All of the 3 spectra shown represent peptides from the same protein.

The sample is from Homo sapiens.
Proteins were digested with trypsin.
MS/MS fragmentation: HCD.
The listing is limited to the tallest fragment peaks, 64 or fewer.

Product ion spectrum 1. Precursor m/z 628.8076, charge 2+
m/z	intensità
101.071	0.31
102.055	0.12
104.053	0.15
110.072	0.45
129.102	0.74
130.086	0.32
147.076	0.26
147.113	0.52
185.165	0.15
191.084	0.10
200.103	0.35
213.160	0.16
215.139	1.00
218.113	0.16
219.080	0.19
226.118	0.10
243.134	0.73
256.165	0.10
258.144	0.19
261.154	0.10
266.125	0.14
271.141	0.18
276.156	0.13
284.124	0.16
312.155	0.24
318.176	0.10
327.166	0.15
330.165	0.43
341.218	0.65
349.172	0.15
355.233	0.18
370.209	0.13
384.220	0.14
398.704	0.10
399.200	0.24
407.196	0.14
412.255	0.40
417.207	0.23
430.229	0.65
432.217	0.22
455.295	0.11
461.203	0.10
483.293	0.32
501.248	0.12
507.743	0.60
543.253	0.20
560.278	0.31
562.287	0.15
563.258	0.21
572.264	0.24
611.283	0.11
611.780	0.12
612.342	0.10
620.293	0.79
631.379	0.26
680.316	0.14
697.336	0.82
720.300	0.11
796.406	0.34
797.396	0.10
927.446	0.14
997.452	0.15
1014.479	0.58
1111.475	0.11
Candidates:
1) IESMVHQNGNK (prob. 99%)
Peak assignments:
- 147.11: y1+ +K
- 261.15: y2+ +N
- 318.18: y3+ +G
- 432.22: y4+ +N
- 796.41: y7+ +VHQ
- 398.70: y7++
- 927.45: y8+ +M
- 1014.48: y9+ +S
- 507.74: y9++
- 572.26: y10++ +E
- 243.13: b2+ +IE
- 330.17: b3+ +S
- 461.20: b4+ +M
- 560.28: b5+ +V
- 697.34: b6+ +H
- 349.17: b6++
- 129.10: y1-H2O+
- 130.09: y1-NH3+
- 543.25: y5-NH3+
- 680.32: y6-NH3+
- 997.45: y9-NH3+
- 563.26: y10-H2O++
- 312.16: b3-H2O+
- 215.14: a2+
- 620.29: precursor-NH3++
- 191.08: int. SM-CO
- 219.08: int. SM
- 266.13: int. HQ
- 101.07: imm. Q
- 102.06: imm. E
- 104.05: imm. M
- 110.07: imm. H

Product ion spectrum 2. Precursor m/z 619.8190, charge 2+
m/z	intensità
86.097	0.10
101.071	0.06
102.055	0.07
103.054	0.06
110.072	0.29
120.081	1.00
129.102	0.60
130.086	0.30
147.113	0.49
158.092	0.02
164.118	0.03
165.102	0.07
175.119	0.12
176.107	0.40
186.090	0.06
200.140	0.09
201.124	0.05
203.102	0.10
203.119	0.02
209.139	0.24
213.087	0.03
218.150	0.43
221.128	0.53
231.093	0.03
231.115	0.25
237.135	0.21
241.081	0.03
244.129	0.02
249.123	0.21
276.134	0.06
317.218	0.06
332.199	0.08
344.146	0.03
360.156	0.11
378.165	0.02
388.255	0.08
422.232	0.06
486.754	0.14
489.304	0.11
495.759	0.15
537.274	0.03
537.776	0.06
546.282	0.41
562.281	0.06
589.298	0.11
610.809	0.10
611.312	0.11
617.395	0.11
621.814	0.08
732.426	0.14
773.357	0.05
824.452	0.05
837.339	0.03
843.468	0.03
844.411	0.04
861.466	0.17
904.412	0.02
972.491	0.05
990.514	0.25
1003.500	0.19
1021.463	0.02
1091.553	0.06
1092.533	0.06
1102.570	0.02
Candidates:
1) FTEEDKTAVAK (prob. 99%)
Peak assignments:
- 147.11: y1+ +K
- 218.15: y2+ +A
- 317.22: y3+ +V
- 388.26: y4+ +A
- 489.30: y5+ +T
- 617.40: y6+ +K
- 732.43: y7+ +D
- 861.47: y8+ +E
- 990.51: y9+ +E
- 495.76: y9++
- 1091.55: y10+ +T
- 546.28: y10++
- 249.12: b2+ +FT
- 378.17: b3+ +E
- 129.10: y1-H2O+
- 130.09: y1-NH3+
- 200.14: y2-H2O+
- 201.12: y2-NH3+
- 422.23: y8-H2O++
- 972.49: y9-H2O+
- 486.75: y9-H2O++
- 537.27: y10-H2O++
- 231.12: b2-H2O+
- 360.16: b3-H2O+
- 904.41: b8-H2O+
- 221.13: a2+
- 610.81: precursor-H2O++
- 244.13: int. DK
- 102.06: imm. E
- 120.08: imm. F
- 611.31: precursor-H2O++ 13C

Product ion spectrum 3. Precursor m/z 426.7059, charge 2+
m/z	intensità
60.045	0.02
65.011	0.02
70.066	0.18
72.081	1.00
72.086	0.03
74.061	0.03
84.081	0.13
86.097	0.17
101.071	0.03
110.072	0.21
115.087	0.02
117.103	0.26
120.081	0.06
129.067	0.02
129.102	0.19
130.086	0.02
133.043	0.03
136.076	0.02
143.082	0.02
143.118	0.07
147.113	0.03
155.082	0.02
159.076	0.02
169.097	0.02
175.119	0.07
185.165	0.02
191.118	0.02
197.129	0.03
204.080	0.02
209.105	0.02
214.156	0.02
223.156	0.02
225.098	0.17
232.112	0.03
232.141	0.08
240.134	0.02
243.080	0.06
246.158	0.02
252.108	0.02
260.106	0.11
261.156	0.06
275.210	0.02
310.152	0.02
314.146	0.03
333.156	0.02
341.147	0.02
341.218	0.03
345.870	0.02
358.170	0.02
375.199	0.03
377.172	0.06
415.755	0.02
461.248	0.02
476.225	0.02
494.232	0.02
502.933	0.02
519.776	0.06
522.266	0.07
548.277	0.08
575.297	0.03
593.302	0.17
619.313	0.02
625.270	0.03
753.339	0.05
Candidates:
1) VC[Carbamidomethyl]AFNNK (prob. 99%)
Peak assignments:
- 147.11: y1+ +K
- 261.16: y2+ +N
- 375.20: y3+ +N
- 522.27: y4+ +F
- 593.30: y5+ +A
- 753.34: y6+ +C[Carbamidomethyl]
- 377.17: y6++
- 260.11: b2+ +VC[Carbamidomethyl]
- 129.10: y1-H2O+
- 130.09: y1-NH3+
- 358.17: y3-NH3+
- 232.11: a2+
- 333.16: int. AFN
- 72.08: imm. V
- 84.08: imm. K-NH3
- 120.08: imm. F
- 133.04: imm. C(cam)

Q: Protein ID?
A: GTPase IMAP family member 8 (GIMAP8, Q8ND71).

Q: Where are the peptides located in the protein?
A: IESMVHQNGNK (419-429), FTEEDKTAVAK (537-547), VCAFNNK (598-604).

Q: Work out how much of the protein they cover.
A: The coverage comes to 29 of 665 residues, or 4%.